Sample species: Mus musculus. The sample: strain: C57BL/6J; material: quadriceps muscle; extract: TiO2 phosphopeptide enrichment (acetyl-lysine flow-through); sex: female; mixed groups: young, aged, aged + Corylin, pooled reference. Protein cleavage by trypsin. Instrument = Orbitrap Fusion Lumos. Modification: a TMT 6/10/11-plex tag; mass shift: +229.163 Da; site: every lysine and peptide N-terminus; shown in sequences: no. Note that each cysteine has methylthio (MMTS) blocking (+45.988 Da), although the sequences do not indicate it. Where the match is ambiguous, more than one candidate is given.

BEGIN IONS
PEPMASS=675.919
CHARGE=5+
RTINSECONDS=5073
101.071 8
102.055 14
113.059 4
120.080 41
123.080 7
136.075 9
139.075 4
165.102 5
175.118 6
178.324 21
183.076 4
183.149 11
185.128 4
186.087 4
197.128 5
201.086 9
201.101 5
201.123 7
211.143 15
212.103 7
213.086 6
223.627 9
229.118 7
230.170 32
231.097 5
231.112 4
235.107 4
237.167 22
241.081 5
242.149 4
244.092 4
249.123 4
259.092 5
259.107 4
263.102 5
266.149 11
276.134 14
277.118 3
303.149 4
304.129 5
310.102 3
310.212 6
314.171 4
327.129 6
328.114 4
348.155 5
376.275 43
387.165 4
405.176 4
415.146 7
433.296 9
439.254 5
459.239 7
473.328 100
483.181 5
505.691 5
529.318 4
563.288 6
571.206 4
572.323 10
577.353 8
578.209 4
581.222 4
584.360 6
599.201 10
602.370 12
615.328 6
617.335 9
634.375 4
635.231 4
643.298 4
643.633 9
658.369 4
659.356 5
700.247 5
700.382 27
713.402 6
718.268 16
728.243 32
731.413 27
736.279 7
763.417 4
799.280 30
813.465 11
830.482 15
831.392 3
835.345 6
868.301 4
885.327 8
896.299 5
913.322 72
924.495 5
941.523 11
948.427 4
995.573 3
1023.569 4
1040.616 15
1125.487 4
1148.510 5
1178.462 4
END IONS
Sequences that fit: {"CCAEANPPACYGTVLAEFQPLVEEPK": "90%"}
Mods: only the fixed ones
Theoretical neutral mass: 3374.5593 Da
Explained intensity: 68%
Cleavages seen: 12 of 25
From protein: Albumin (Alb, P07724)
Measured neutral mass: 3374.559 Da
Assigned peaks:
- y1, 376.275
- y2, 473.328
- y2++, 237.167
- y3, 602.370
- y4, 731.413
- y5, 830.482
- y7, 1040.616
- y9++, 658.369
- b3, 599.201
- b4, 728.243
- b5, 799.280
- b6, 913.322
- b9, 1178.462
- y3-H2O, 584.360
- y4-H2O, 713.402
- b6-NH3, 896.299
- a3, 571.206
- a4, 700.247
- a6, 885.327
- int. AE-H2O, 183.076
- int. PL-CO, 183.149
- int. LA, 185.128
- int. AN, 186.087
- int. AE, 201.086
- int. TV, 201.123
- int. PL, 211.143
- int. NP, 212.103
- int. VE, 229.118
- int. EE-CO, 231.097
- int. EE-H2O, 241.081
- int. EF-CO, 249.123
- int. EE, 259.092
- int. EF-H2O, 259.107
- int. PPA, 266.149
- int. FQ, 276.134
- int. EF, 277.118
- int. PLV, 310.212
- int. LAE, 314.171
- int. AEF, 348.155
- int. EFQ-H2O, 387.165
- int. EFQ, 405.176
- int. PPAC, 415.146
- int. PLVE, 439.254
- int. PPACY, 578.209
- int. PPACYG, 635.231
- Imm-Q, 101.071
- Imm-E, 102.055
- Imm-F, 120.080
- Imm-Y, 136.075
- whole tag, 230.170